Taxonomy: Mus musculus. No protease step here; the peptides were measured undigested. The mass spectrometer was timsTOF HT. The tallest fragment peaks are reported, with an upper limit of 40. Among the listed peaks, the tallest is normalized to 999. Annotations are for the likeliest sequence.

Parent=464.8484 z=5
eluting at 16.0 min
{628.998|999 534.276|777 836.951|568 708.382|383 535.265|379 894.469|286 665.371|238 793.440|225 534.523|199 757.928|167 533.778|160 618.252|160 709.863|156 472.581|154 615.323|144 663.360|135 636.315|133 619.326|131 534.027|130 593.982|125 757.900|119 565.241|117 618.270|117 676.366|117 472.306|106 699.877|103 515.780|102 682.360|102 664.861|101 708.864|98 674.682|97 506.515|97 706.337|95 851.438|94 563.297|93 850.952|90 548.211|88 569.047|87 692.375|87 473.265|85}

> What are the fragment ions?
628.998 y16+++, 836.951 y14++, 708.382 y11++, 535.265 y4, 894.469 y15++, 793.440 y13++, 757.928 y12++, 663.360 y5, 699.877 y11-NH3++, 664.861 y10++, 674.682 y17+++

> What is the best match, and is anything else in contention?
GIQHPDSAVSFRYKAKSWRS, probability 0.99